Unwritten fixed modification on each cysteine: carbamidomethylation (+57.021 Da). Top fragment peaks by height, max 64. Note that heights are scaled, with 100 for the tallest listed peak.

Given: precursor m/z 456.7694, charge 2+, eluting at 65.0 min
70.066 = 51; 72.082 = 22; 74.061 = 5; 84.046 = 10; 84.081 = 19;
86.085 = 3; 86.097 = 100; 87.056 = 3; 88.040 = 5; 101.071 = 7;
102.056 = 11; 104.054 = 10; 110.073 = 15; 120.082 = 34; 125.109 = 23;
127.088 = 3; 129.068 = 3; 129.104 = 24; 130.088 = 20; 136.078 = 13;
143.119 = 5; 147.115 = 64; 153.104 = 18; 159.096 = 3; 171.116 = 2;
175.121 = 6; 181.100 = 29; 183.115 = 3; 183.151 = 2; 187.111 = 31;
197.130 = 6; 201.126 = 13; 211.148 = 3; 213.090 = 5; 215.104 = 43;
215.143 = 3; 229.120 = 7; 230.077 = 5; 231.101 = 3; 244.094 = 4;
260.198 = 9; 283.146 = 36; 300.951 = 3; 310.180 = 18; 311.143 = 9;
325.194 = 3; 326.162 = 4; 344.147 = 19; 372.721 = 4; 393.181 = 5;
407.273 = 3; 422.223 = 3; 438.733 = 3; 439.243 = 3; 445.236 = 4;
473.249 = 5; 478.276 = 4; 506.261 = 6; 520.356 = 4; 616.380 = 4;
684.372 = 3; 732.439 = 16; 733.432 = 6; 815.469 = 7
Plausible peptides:
1. TQYLFIK (confidence 90%)
Mods: none | Formula: C45H69N9O11 | Calculated mass: 911.5117 Da | Matched intensity: 40% | Bond coverage: 4 of 6 | Neutral mass: 911.524 Da | Order taken from the database: T1-Y3
Annotation: 86.097 is imm. L/I, 147.115 is y1, 120.082 is imm. F, 129.104 is y1-H2O, 130.088 is y1-NH3, 84.081 is imm. K-NH3, 136.078 is imm. Y, 84.046 is imm. Q-NH3, 260.198 is y2, 101.071 is imm. Q, 506.261 is b4, 393.181 is b3, 213.090 is b2-NH3, 74.061 is a1, 520.356 is y4, 407.273 is y3

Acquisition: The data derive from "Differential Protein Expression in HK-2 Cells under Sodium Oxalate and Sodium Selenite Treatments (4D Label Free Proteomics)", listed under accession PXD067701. Sampled organism(s): Homo sapiens. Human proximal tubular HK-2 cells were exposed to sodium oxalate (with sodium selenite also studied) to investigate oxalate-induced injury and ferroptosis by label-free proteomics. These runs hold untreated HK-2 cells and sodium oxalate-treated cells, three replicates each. Recorded for this sample: strain: HK-2; material: cells. Peptides were produced with trypsin as the protease. Tandem mass spectra were obtained on Q Exactive by means of HCD fragmentation.